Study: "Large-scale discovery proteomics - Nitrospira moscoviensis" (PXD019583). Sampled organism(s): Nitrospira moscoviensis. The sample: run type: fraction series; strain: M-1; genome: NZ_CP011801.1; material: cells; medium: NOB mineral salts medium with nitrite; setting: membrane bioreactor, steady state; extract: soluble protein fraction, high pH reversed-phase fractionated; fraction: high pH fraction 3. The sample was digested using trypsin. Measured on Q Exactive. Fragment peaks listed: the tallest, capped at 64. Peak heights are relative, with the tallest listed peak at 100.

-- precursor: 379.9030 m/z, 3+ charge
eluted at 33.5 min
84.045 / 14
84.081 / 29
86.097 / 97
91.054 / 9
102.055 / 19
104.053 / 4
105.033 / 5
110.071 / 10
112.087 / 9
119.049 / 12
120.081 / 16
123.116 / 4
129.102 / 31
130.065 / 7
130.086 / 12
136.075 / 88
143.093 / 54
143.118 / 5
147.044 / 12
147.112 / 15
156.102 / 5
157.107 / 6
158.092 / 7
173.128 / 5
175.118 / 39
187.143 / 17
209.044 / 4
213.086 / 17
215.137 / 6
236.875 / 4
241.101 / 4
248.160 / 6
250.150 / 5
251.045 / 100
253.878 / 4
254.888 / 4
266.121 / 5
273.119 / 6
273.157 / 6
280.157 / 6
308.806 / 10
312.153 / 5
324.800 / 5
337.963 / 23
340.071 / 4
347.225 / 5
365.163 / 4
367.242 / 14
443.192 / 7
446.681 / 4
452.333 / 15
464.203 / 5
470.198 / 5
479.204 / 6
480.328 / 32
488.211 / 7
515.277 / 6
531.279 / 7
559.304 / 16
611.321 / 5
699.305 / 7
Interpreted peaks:
84.081 Imm-K-NH3
86.097 Imm-L/I
112.087 Imm-R-NH3
129.102 y1-H2O
130.086 y1-NH3
147.112 y1
175.118 b3-H2O 2+
248.160 y2
280.157 y5 2+
312.153 VPD internal
347.225 y3
367.242 b3
452.333 a4
480.328 b4
559.304 y5
Peptide call: RPIIVPDVTK, 0.99
Modified residues: none
Elemental formula: C52H92N14O14
Theoretical neutral mass: 1136.6917 Da
Matched intensity: 37%
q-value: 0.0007
Protein match: ANTAR domain-containing protein (NITMOv2_1249, A0A0K2GAP7)
Residues: 272-281
Species: Nitrospira moscoviensis
Measured neutral mass: 1136.687 Da
Order not shown by the fragments: R1-I3, P6-D7